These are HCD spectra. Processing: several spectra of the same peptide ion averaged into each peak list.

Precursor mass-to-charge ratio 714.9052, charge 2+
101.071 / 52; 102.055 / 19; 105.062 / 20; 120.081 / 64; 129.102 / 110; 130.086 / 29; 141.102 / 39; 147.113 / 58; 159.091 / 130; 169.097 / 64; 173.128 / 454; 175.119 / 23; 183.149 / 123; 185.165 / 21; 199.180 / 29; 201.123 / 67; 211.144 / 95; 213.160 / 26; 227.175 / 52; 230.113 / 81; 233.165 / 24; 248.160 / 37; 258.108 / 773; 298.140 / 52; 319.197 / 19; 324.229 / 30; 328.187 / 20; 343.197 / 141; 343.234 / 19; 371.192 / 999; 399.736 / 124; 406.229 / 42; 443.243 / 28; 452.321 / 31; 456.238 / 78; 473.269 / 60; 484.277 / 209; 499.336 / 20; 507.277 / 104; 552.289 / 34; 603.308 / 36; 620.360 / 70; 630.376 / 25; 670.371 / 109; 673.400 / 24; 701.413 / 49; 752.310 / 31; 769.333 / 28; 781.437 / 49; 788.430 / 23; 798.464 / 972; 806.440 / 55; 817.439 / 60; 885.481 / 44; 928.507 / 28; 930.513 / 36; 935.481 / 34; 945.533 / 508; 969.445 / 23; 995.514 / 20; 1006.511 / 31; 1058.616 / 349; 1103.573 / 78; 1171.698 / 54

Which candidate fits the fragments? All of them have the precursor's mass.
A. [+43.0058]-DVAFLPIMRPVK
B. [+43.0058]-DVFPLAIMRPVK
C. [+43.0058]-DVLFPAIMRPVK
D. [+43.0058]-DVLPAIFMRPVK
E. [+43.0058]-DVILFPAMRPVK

Option E, [+43.0058]-DVILFPAMRPVK. Matches among the b and y ions: 6 for A, 6 for B, 8 for C, 8 for D and 14 for E.

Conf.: 99%
Fragment assignments: y1 147.113, y3 343.234, y4 499.336, y5 630.376, y6 701.413, y7 798.464, y7^2+ 399.736, y8 945.533, y8^2+ 473.269, y9 1058.616, y10 1171.698, b2 258.108, b3 371.192, b4 484.277, y1-H2O 129.102, y1-NH3 130.086, y8-NH3 928.507, a2 230.113, a3 343.197, PA-CO internal 141.102, PA internal 169.097, VI-CO internal 185.165, IL-CO internal 199.180, VI internal 213.160, IL internal 227.175, PAMR internal 456.238, imm(F) 120.081